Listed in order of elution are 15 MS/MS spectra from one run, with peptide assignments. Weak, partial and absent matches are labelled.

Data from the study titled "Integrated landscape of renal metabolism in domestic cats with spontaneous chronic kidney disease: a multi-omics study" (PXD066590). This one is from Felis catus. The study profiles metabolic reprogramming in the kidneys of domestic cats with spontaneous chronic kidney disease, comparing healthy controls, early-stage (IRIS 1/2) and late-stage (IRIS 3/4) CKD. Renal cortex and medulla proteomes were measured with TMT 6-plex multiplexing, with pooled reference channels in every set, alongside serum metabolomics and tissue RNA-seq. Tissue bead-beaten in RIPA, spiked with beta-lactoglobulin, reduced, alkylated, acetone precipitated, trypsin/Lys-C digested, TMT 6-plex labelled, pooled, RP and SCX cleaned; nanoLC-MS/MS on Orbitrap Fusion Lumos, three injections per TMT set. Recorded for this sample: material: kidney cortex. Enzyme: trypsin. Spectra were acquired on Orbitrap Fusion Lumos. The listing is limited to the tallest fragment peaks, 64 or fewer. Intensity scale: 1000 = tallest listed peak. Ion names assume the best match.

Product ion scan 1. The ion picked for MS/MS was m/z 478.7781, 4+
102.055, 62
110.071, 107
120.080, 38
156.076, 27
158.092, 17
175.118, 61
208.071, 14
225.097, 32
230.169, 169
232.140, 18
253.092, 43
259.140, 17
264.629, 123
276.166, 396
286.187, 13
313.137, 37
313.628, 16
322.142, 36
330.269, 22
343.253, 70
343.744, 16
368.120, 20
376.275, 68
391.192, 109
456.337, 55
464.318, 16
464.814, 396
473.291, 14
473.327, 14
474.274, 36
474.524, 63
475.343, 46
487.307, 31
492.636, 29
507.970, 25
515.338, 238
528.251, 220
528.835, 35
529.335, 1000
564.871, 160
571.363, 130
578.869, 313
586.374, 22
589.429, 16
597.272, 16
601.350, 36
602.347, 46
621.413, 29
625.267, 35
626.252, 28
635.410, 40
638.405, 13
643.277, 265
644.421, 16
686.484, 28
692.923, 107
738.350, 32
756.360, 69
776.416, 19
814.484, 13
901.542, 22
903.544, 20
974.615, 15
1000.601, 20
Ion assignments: y1 at 175.118, y2 at 276.166, y3 at 391.192, y4 at 528.251, y4++ at 264.629, y5 at 643.277, y5++ at 322.142, y6 at 756.360, b1 at 343.253, b2 at 456.337, b3 at 571.363, b4++ at 464.814, b5++ at 529.335, b6++ at 578.869, b7++ at 635.410, b8++ at 692.923, b9+++ at 507.970, y1-NH3 at 158.092, y2-NH3 at 259.140, y5-H2O at 625.267, y5-NH3 at 626.252, y5-H2O++ at 313.137, y5-NH3++ at 313.628, y6-H2O at 738.350, y11-H2O++ at 776.416, precursor-H2O++++ at 474.274, precursor-NH3++++ at 474.524, internal-N[Deamidated]H-CO at 225.097, internal-N[Deamidated]H at 253.092, internal-N[Deamidated]HD at 368.120, internal-DK[TMT6plex] at 473.291, internal-K[TMT6plex]E at 487.307, internal-IDK[TMT6plex] at 586.374, imm E at 102.055, imm H at 110.071, tag ion at 230.169
Best match: [TMT6plex]-LIDK[TMT6plex]EVIN[Deamidated]HDTR
Conf.: 0.90
Backbone bonds with an ion: 11 of 11

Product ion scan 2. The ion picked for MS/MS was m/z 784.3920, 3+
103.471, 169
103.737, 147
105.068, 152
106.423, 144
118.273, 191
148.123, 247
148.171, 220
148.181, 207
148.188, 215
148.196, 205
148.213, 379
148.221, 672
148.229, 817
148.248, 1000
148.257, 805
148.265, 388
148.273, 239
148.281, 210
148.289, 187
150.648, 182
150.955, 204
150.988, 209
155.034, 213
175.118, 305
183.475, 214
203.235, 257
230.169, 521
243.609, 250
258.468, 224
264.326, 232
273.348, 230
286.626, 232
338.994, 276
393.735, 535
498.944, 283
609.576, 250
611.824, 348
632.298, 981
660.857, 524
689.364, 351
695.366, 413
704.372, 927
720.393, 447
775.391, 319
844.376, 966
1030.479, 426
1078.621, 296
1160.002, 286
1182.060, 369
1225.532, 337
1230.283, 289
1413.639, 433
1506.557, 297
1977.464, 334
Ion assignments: y1 at 175.118, y6 at 632.298, y8 at 844.376, y10 at 1030.479, b5++ at 393.735, tag ion at 230.169
Best match: [TMT6plex]-ALRTDYN[Deamidated]ASVSVPDSSGPER
Conf.: 0.25
Lower-ranked matches: [TMT6plex]-ALRTDYNASVSVPDSSGPER with an M+1 precursor (0.10)

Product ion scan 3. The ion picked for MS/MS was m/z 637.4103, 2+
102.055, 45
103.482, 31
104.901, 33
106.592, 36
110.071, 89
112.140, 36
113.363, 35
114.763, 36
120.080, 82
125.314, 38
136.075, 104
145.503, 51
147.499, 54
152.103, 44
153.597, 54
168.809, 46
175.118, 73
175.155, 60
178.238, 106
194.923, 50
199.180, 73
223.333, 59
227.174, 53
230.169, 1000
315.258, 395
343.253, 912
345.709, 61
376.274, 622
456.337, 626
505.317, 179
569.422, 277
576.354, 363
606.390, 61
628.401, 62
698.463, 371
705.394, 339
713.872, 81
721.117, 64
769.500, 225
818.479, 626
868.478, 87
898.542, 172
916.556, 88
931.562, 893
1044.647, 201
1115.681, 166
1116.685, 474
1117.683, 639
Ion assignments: y1 at 376.274, y2 at 505.317, y3 at 576.354, y4 at 705.394, y5 at 818.479, y6 at 931.562, b1 at 343.253, b2 at 456.337, b3 at 569.422, b4 at 698.463, b5 at 769.500, b6 at 898.542, a1 at 315.258, precursor-H2O++ at 628.401, internal-LL-CO at 199.180, internal-LL at 227.174, imm E at 102.055, tag ion at 230.169
Best match: [TMT6plex]-LLLEAEK[TMT6plex]
Conf.: 0.50
Lower-ranked matches: [TMT6plex]-IILEAEK[TMT6plex] (0.50)

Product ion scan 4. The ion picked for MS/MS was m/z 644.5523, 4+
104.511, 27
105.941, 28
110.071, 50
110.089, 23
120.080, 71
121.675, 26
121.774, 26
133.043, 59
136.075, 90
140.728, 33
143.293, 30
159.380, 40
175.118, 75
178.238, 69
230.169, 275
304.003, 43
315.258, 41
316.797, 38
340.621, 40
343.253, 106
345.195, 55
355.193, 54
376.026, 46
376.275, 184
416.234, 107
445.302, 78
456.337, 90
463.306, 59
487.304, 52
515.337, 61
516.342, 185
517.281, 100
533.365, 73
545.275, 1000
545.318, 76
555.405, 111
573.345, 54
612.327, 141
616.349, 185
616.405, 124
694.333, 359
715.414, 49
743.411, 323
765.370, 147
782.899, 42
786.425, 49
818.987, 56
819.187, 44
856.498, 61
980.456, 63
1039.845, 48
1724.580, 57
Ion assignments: y1 at 175.118, y5 at 694.333, y6 at 765.370, y8 at 980.456, b1 at 345.195, b2 at 416.234, b3 at 545.275, b5 at 743.411, b6 at 856.498, a3 at 517.281, a5 at 715.414, imm C(cam) at 133.043, imm Y at 136.075, tag ion at 230.169
Best match: [TMT6plex]-DAEVVLC[Carbamidomethyl]GGTESM[Oxidation]SQAPYC[Carbamidomethyl]VR with an M+1 precursor
Conf.: 0.90
Backbone bonds with an ion: 9 of 20
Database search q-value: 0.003
Protein's organism: Felis catus

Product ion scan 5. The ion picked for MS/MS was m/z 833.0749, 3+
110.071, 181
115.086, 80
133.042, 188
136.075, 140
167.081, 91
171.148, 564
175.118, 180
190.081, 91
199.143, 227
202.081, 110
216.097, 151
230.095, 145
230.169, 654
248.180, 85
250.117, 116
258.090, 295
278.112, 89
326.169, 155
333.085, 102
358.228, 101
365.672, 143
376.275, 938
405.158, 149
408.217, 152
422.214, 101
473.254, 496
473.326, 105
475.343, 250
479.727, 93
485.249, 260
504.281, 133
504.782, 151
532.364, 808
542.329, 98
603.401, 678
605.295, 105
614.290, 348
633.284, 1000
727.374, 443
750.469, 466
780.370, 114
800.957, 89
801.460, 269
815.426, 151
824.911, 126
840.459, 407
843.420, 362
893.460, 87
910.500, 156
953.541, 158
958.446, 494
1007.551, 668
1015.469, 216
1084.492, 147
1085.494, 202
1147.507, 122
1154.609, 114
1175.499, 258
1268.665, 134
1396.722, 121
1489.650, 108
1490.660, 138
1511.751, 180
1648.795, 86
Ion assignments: y1 at 376.275, y2 at 475.343, y3 at 532.364, y4 at 603.401, y5 at 750.469, y6 at 910.500, y7 at 1007.551, y7++ at 504.281, b1 at 358.228, b2 at 473.254, b3 at 633.284, b5 at 843.420, b6 at 958.446, b7 at 1015.469, b8 at 1175.499, b11 at 1489.650, a3 at 605.295, a5 at 815.426, a8 at 1147.507, internal-SN at 202.081, internal-C[Carbamidomethyl]P-CO at 230.095, internal-C[Carbamidomethyl]P at 258.090, internal-PID at 326.169, internal-DGC[Carbamidomethyl] at 333.085, internal-PC[Carbamidomethyl]F at 405.158, imm C(cam) at 133.042, tag ion at 230.169, y7++ 13C at 504.782, b11 13C at 1490.660
Best match: [TMT6plex]-QDC[Carbamidomethyl]PIDGC[Carbamidomethyl]LSNPC[Carbamidomethyl]FAGVK[TMT6plex] with an M+1 precursor
Conf.: 0.99
Backbone bonds with an ion: 14 of 17
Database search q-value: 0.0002
Protein's organism: Felis catus

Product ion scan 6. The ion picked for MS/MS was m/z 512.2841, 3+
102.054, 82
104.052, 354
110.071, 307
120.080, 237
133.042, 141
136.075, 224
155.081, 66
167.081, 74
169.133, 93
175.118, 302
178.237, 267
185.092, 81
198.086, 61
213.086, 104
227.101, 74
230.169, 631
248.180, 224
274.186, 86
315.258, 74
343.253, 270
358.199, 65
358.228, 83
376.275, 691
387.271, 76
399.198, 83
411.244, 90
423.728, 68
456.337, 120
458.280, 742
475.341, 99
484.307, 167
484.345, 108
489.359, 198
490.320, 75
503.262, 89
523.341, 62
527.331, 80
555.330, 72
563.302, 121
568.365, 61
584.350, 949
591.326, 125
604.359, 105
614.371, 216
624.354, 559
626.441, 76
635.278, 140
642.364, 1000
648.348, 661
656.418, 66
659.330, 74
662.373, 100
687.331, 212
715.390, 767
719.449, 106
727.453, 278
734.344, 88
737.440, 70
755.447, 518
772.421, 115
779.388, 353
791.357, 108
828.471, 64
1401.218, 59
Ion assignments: y1 at 175.118, y2 at 274.186, y3 at 387.271, y5 at 591.326, y6 at 648.348, y7 at 779.388, b1 at 343.253, b2 at 458.280, b3 at 555.330, b4 at 642.364, b5 at 755.447, y5-CH4SO at 527.331, y6-CH4SO at 584.350, y7-CH4SO at 715.390, y8-CH4SO at 828.471, b4-H2O at 624.354, b5-H2O at 737.440, a1 at 315.258, a4 at 614.371, a5 at 727.453, imm M at 104.052, tag ion at 230.169
Best match: [TMT6plex]-IDPSIMGGM[Oxidation]IVR with an M+1 precursor
Conf.: 0.99
Backbone bonds with an ion: 10 of 11
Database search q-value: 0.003
Protein's organism: Felis catus

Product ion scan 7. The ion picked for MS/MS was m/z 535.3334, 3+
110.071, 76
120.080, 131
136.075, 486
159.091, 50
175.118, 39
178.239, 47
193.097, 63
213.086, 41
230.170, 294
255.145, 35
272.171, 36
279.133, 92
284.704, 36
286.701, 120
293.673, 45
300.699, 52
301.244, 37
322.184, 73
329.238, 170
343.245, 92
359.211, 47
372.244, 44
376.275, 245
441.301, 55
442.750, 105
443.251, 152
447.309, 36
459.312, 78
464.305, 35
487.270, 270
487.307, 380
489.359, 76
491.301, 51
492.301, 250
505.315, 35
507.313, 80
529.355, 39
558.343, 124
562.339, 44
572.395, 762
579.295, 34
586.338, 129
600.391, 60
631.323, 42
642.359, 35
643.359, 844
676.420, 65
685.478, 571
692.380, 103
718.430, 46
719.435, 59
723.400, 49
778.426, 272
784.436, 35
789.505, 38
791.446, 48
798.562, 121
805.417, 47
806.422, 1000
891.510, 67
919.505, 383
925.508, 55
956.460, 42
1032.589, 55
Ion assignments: y1 at 175.118, y5 at 579.295, y7 at 806.422, y8 at 919.505, y9 at 1032.589, b2 at 459.312, b3 at 572.395, b3++ at 286.701, b4 at 685.478, b4++ at 343.245, b5 at 798.562, b2-H2O at 441.301, tag ion at 230.170
Best match: K[TMT6plex]TLILRAGVTM[Oxidation]R
Conf.: 0.35

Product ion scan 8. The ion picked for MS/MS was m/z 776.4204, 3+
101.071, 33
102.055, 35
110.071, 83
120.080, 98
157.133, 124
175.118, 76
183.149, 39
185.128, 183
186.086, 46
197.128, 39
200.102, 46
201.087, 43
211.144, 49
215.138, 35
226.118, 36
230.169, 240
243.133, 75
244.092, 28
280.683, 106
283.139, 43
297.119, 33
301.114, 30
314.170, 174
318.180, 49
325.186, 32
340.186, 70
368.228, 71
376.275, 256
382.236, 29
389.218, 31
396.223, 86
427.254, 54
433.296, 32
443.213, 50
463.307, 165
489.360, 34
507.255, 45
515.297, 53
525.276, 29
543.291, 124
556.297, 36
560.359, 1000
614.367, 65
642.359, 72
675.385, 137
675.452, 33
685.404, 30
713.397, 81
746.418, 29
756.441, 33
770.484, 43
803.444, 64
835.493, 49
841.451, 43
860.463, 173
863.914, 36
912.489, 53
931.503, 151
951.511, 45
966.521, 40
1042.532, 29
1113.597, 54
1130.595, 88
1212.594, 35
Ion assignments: y1 at 376.275, y2 at 463.307, y3 at 560.359, y3++ at 280.683, y4 at 675.385, y5 at 746.418, y6 at 803.444, y7 at 860.463, y8 at 931.503, y10 at 1130.595, b2 at 185.128, b3 at 314.170, b4 at 427.254, b5 at 556.297, b10 at 951.511, y9-NH3 at 1042.532, a2 at 157.133, internal-GAG at 186.086, internal-AQ at 200.102, internal-LE-CO at 215.138, internal-PGA at 226.118, internal-LE at 243.133, internal-GAD at 244.092, internal-PGAG at 283.139, internal-GGAD at 301.114, internal-GLF at 318.180, internal-LEP at 340.186, internal-AGLF at 389.218, internal-PGAGL at 396.223, internal-PGAGLF at 543.291, imm Q at 101.071, imm E at 102.055, imm F at 120.080, tag ion at 230.169
Best match: ALELEPGAGLFVAQAGGADPSK[TMT6plex]
Conf.: 0.99
Backbone bonds with an ion: 14 of 21
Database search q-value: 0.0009
Protein's organism: Felis catus

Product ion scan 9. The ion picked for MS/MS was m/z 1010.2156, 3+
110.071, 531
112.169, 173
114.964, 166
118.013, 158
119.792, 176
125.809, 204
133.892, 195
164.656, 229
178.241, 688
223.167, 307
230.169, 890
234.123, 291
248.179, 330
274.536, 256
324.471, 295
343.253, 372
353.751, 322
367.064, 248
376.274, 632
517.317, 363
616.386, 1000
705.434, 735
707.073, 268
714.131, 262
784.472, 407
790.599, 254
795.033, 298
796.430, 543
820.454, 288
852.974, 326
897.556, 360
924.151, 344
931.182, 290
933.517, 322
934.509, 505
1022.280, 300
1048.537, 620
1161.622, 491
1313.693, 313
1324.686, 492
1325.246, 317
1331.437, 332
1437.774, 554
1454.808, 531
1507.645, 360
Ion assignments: y1 at 376.274, y4 at 705.434, y6 at 933.517, y7 at 1048.537, y8 at 1161.622, y9 at 1324.686, y10 at 1437.774, b1 at 343.253, b3 at 517.317, b4 at 616.386, b6 at 784.472, b7 at 897.556, b12 at 1454.808, b13++ at 796.430, b14++ at 852.974, b15++ at 934.509, imm H at 110.071, tag ion at 230.169
Best match: [TMT6plex]-ISSVPAISNNLEHLYLN[Deamidated]NNSIEK[TMT6plex]
Conf.: 0.50
Lower-ranked matches: [TMT6plex]-ISSVPAISNNLEHLYLNNN[Deamidated]SIEK[TMT6plex] (0.50)
Protein's organism: Felis catus

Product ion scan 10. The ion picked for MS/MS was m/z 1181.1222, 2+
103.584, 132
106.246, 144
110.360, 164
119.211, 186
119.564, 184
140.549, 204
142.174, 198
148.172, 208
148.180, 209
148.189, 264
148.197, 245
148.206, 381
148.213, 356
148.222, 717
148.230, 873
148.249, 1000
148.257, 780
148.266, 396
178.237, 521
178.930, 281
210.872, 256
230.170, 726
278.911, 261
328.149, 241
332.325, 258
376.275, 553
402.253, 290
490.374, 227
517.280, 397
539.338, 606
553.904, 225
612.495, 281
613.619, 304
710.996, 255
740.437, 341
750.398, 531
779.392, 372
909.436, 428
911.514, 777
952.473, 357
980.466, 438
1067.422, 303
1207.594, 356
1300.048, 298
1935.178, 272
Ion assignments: y1 at 376.275, y2 at 539.338, y5 at 911.514, b2 at 402.253, b3 at 517.280, b7 at 909.436, b8 at 980.466, b11 at 1207.594, a8 at 952.473, tag ion at 230.170
Best match: [TMT6plex]-TADGGFMAVGAIEPQFYK[TMT6plex] with an M+1 precursor
Conf.: 0.90
Backbone bonds with an ion: 8 of 17
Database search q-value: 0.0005
Protein's organism: Felis catus

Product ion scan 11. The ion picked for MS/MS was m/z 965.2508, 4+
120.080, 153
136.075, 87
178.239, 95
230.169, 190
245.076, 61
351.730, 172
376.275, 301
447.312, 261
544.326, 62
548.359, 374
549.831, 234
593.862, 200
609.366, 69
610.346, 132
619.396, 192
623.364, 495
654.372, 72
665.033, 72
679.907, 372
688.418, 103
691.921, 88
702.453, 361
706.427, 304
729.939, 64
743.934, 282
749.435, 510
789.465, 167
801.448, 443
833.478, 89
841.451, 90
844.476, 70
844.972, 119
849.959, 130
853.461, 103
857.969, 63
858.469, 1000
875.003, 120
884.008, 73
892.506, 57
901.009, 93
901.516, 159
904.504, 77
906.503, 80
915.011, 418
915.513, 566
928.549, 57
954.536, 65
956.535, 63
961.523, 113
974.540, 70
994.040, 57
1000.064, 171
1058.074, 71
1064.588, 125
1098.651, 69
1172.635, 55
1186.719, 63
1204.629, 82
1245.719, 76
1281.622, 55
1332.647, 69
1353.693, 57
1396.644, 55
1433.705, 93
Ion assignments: y1 at 376.275, y2 at 447.312, y3 at 548.359, y4 at 619.396, y5 at 706.427, y6 at 853.461, y10 at 1281.622, y11 at 1396.644, b2 at 702.453, b2++ at 351.730, b4 at 928.549, b6 at 1098.651, b6++ at 549.831, b7 at 1245.719, b7++ at 623.364, b8++ at 679.907, b9++ at 743.934, b10++ at 801.448, b11++ at 858.469, b12++ at 915.011, b14++ at 1000.064, b15++ at 1064.588, y5-H2O at 688.418, y6-CH4SO at 789.465, y8-CH4SO at 974.540, y11-CH4SO at 1332.647, b11-NH3++ at 849.959, b12-NH3++ at 906.503, b17-H2O++ at 1172.635, internal-DE at 245.076, imm F at 120.080, tag ion at 230.169, b12++ 13C at 915.513
Best match: [TMT6plex]-K[TMT6plex]DPEGLFLQDNIVAEFSVDENGQM[Oxidation]SATAK[TMT6plex] with an M+1 precursor
Conf.: 0.75
Lower-ranked matches: [TMT6plex]-K[TMT6plex]DPEGLFLQDNIVAEFSVDEN[Deamidated]GQM[Oxidation]SATAK[TMT6plex] (0.10)
Protein's organism: Felis catus

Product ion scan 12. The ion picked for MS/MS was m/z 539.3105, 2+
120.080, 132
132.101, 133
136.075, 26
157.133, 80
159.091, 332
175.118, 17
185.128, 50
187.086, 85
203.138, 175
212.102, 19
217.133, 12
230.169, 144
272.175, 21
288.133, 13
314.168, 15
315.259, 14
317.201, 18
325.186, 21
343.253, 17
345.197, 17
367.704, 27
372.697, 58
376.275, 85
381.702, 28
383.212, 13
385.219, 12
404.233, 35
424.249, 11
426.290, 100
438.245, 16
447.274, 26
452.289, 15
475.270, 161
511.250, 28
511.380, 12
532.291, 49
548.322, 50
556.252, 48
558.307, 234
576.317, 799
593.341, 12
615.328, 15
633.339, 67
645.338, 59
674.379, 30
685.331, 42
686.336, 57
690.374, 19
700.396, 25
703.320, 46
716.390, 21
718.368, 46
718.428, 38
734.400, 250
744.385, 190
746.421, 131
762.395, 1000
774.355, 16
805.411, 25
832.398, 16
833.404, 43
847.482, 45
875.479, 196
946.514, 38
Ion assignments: y1 at 132.101, y2 at 203.138, y6 at 674.379, b1 at 317.201, b2 at 404.233, b3 at 475.270, b4 at 576.317, b5 at 762.395, b6 at 875.479, b7 at 946.514, y2-H2O at 185.128, b4-H2O at 558.307, b5-H2O at 744.385, a3 at 447.274, a4 at 548.322, a5 at 734.400, a6 at 847.482, internal-TW at 288.133, imm W at 159.091, tag ion at 230.169
Best match: [TMT6plex]-SSATWLAL
Conf.: 0.99
Backbone bonds with an ion: 7 of 7
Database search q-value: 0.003
Protein's organism: Felis catus

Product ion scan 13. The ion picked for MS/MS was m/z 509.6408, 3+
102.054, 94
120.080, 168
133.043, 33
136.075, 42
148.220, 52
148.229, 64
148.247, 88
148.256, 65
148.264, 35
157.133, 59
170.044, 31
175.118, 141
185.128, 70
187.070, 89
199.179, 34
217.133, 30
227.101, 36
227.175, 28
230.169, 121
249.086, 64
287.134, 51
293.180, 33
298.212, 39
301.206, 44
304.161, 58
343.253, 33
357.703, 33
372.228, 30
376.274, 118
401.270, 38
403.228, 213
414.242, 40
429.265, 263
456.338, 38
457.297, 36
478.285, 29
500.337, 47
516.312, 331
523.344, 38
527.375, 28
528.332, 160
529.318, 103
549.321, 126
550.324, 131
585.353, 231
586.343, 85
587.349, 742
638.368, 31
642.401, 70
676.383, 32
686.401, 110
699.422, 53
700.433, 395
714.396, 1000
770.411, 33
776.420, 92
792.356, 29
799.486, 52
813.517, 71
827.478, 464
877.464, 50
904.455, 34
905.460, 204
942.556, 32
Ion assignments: y1 at 175.118, y2 at 304.161, y3 at 403.228, y4 at 516.312, y5 at 587.349, y6 at 700.433, y7 at 813.517, y8 at 942.556, b1 at 301.206, b2 at 429.265, b3 at 528.332, b4 at 585.353, b5 at 714.396, b6 at 827.478, y2-NH3 at 287.134, a2 at 401.270, a3 at 500.337, a5 at 686.401, a6 at 799.486, internal-LA-CO at 157.133, internal-LA at 185.128, internal-GE at 187.070, internal-LL-CO at 199.179, internal-LL at 227.175, internal-LLA at 298.212, imm E at 102.054, tag ion at 230.169
Best match: [TMT6plex]-AQVGELLALVER
Conf.: 0.99
Backbone bonds with an ion: 11 of 11
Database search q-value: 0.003

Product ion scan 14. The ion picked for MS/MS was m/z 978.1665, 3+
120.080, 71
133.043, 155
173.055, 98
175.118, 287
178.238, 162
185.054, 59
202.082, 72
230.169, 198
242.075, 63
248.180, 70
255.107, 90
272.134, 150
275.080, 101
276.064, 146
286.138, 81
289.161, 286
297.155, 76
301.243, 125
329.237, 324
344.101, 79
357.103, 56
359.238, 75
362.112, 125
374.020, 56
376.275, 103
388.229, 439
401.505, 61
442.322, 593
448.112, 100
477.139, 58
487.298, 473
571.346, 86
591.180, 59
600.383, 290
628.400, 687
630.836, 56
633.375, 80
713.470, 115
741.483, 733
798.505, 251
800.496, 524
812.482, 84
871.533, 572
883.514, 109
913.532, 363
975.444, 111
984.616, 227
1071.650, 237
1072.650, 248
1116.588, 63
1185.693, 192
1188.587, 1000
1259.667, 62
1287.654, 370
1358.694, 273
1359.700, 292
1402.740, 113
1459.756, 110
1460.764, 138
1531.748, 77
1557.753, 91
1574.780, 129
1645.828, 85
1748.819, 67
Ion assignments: y1 at 175.118, y2 at 289.161, y3 at 388.229, y4 at 487.298, y5 at 600.383, y6 at 713.470, y7 at 800.496, y8 at 871.533, y9 at 984.616, y10 at 1071.650, y11 at 1185.693, y13 at 1402.740, y14 at 1459.756, y15 at 1574.780, y16 at 1645.828, b1 at 329.237, b2 at 442.322, b3 at 628.400, b4 at 741.483, b5 at 798.505, b6 at 913.532, b8 at 1188.587, b9 at 1287.654, b10 at 1358.694, y2-NH3 at 272.134, y15-NH3 at 1557.753, a1 at 301.243, a9 at 1259.667, internal-GD at 173.055, internal-NS at 202.082, internal-C[Carbamidomethyl]N at 275.080, internal-DC[Carbamidomethyl] at 276.064, internal-LGD at 286.138, internal-C[Carbamidomethyl]NS-H2O at 344.101, internal-C[Carbamidomethyl]NS at 362.112, internal-GDC[Carbamidomethyl]D at 448.112, imm C(cam) at 133.043, tag ion at 230.169, y10 13C at 1072.650, b10 13C at 1359.700, y14 13C at 1460.764
Best match: [TMT6plex]-VLWLGDC[Carbamidomethyl]DVAN[Deamidated]GGC[Carbamidomethyl]NSLASLLVVNR
Conf.: 0.40

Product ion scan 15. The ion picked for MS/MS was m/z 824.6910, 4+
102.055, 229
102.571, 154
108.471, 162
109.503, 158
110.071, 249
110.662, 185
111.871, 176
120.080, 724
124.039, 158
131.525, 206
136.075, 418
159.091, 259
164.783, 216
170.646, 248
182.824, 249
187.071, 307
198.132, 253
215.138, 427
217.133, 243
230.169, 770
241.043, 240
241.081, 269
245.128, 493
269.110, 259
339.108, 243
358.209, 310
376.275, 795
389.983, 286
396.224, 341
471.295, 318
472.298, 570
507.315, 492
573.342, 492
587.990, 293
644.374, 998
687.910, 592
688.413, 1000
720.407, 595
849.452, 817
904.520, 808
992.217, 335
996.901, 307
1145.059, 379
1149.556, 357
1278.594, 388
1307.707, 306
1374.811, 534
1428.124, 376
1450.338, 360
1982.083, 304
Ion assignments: y1 at 376.275, y2 at 507.315, y3 at 644.374, y4++ at 396.224, y5 at 904.520, y9 at 1374.811, y9++ at 687.910, b2 at 472.298, b3 at 573.342, b4 at 720.407, b5 at 849.452, b8 at 1149.556, b9 at 1278.594, internal-GE at 187.071, internal-IT at 215.138, internal-PF-CO at 217.133, internal-PF at 245.128, internal-HM at 269.110, internal-LPF at 358.209, internal-LPFL at 471.295, imm E at 102.055, imm H at 110.071, imm F at 120.080, tag ion at 230.169, y9++ 13C at 688.413
Best match: [TMT6plex]-EITFENGEELTEEGLPFLILFHMK[TMT6plex] with an M+1 precursor
Conf.: 0.99
Backbone bonds with an ion: 12 of 23
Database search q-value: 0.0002
Protein's organism: Felis catus